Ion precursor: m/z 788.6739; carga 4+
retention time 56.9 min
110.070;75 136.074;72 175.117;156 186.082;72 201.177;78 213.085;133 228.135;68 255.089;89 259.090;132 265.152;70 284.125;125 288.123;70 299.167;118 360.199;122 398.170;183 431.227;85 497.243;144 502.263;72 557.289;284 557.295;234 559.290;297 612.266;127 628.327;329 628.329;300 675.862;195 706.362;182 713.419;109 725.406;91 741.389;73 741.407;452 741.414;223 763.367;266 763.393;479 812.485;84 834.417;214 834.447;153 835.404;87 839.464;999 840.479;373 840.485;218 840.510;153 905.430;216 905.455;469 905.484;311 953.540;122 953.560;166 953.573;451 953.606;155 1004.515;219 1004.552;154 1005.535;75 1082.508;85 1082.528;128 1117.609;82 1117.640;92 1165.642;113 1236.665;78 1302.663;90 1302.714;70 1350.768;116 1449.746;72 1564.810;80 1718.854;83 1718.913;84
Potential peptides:
- [iTRAQ8plex]-N[Deamidated]HAIVLPDANVDATLNALVAAGFGAAGQR (confident)
Mods: an iTRAQ 8-plex tag on the N-terminus and deamidation on N1
Explained intensity: 44%
Cleavages seen: 22 of 28
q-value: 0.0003
Stretches of unproven order: N1-H2, P7-D8, A13-L15, N16-A17, G27-Q28
Annotated peaks:
110.070	imm. H
175.117	y1
284.125	PDA internal
299.167	LNA internal
360.199	y3
431.227	y4
502.263	y5
557.295	b2
559.290	y6
628.329	b3
675.862	b10++
706.362	y7
713.419	a4
725.406	b11++
741.414	b4
763.393	y8
812.485	a5
834.417	y9
840.485	b5
905.455	y10
953.573	b6
1004.515	y11
1117.609	y12
1165.642	b8
1236.665	b9
1302.714	y14
1564.810	b12
1718.913	b14-H2O

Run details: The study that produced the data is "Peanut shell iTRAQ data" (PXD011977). Material from Arachis hypogaea was analysed. Sample details: run type: fraction series; material: shell; extract: high-pH reversed-phase peptide fraction; itraq channels: mixed treatment conditions. The protease here was trypsin. Instrument of acquisition: TripleTOF 5600.